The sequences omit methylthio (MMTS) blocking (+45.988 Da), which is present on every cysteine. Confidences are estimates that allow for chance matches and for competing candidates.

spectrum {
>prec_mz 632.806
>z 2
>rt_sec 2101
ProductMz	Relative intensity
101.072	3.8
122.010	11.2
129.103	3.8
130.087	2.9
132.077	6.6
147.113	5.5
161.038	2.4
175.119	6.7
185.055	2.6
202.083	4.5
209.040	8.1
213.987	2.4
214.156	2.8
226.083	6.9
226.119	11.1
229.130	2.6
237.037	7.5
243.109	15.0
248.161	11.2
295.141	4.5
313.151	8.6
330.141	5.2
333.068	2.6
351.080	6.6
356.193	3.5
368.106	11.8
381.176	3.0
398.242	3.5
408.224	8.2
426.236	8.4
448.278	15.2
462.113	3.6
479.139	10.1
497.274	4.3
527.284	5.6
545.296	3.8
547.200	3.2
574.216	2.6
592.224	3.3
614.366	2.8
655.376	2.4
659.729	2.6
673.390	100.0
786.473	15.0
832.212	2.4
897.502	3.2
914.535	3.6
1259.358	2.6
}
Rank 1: CSNQLPQSITK (prob. 99%)
Modified residues: only the fixed ones
Molecular formula: C51H89N15O18S2
From protein: Fibrillin-1 (Fbn1, Q61554)
Residues: 345-355
Species: Mus musculus
Measured neutral mass: 1263.597 Da
Residues whose order the peaks leave open: C1-S2, P6-Q7, S8-I9
Labelled peaks: imm Q = 101.072, a1 = 122.010, y1-H2O = 129.103, y1-NH3 = 130.087, y1 = 147.113, int. SN = 202.083, a2 = 209.040, int. PQ = 226.119, b2 = 237.037, int. NQ = 243.109, y2 = 248.161, int. PQS-H2O = 295.141, int. PQS = 313.151, int. SNQ = 330.141, b3-H2O = 333.068, b3 = 351.080, int. NQL = 356.193, int. LPQS = 426.236, y4 = 448.278, b4-NH3 = 462.113, b4 = 479.139, int. PQSIT = 527.284, b5-H2O = 574.216, b5 = 592.224, y6-H2O = 655.376, y6 = 673.390, y7 = 786.473, y8-NH3 = 897.502, y8 = 914.535

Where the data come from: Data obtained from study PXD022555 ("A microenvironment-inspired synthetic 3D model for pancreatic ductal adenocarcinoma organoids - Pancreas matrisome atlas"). Material from Mus musculus was analysed. Recorded for this sample: strain: C57BL/6; material: pancreas; health: normal; extract: extracellular matrix proteins. Proteolytic enzyme: trypsin. The spectra were recorded on Q Exactive HF-X.